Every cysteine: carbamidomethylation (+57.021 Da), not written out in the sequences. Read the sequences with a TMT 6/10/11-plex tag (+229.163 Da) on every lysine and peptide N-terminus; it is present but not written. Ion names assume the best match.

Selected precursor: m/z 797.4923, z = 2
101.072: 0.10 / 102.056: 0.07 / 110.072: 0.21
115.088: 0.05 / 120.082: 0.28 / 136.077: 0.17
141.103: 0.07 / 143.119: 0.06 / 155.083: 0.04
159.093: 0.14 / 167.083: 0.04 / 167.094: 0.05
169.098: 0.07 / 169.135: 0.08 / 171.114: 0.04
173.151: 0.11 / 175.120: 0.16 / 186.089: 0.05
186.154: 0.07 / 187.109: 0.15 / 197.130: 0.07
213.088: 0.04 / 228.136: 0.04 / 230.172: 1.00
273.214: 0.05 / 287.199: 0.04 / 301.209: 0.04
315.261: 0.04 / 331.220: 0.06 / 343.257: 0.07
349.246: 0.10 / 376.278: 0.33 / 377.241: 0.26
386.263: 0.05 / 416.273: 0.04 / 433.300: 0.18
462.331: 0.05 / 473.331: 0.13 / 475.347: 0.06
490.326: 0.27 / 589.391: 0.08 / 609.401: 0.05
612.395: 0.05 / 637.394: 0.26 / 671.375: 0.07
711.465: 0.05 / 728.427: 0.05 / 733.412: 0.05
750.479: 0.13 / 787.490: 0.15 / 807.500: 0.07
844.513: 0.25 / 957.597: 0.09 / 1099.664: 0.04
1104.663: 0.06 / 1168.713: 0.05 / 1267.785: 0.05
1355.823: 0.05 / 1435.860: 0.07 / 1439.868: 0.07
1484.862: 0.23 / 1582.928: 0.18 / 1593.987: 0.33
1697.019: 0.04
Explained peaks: {"cleaved tag": 230.172, "p": 1593.987, "y1": 376.278, "immonium F": 120.082, "b2": 490.326, "b1": 377.241, "b3": 637.394, "y7": 844.513, "y2": 433.300, "y6": 787.490, "b4": 750.479, "a1": 349.246, "y8": 957.597, "y4": 589.391, "b5": 807.500, "y9": 1104.663, "a2": 462.331, "a3": 609.401, "y2-NH3": 416.273}
Call: FLFLGPTGVGK [confident, 99%]
PTMs: only the fixed ones | Elemental formula: C72[13C]8H126N14[15N]2O17 | Calculated mass: 1592.9696 Da | Precursor error: +0.3 ppm | Explained intensity: 53% | Backbone bonds with an ion: 8 of 10 | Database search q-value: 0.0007 | Measured neutral mass: 1592.970 Da | Cleavage: one end was not made by the enzyme | Order taken from the database: P6-T7, G8-V9

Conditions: The sample derives from Cupriavidus necator H16. Sample details: strain: H16; material: cells. For digestion, trypsin was used. The peptides were measured on Q Exactive. Processing: isotope clusters collapsed and converted to charge 1; other peaks left as measured.